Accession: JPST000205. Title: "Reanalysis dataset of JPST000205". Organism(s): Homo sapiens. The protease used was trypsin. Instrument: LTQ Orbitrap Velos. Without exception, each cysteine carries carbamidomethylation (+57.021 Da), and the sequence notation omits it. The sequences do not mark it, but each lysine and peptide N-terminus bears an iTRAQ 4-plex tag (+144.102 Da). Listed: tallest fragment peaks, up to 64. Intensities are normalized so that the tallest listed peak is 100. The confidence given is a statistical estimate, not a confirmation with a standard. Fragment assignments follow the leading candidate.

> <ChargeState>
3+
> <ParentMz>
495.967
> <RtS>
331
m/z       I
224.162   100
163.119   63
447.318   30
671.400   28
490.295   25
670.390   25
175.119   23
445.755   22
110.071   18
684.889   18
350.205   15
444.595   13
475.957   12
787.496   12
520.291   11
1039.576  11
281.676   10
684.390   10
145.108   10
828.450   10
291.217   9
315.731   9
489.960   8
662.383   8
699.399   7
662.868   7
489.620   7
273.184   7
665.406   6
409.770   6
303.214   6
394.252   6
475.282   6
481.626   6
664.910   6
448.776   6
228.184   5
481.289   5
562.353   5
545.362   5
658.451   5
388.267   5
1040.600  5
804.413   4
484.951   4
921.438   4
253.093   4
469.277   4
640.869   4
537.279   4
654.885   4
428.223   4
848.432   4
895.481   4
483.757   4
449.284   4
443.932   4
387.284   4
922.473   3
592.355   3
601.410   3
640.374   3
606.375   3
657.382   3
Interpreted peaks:
y1 175.12
y2 447.32
y2 2+ 224.16
y3 562.35
y3 2+ 281.68
y4 699.40
y4 2+ 350.21
y5 828.45
b2 545.36
b2 2+ 273.18
b3 658.45
b4 787.50
b4 2+ 394.25
b6 1039.58
b6 2+ 520.29
prec-H2O 3+ 489.96
prec-NH3 3+ 490.30
int. HD 253.09
immonium H 110.07
Likeliest peptide: KQIEHDKR (prob. 98%)
PTMs: only the fixed ones
Molecular formula: C56[13C]9H112N19[15N]3O17
Matched intensity: 45%
Bonds covered: 6 of 7
Measured neutral mass: 1484.879 Da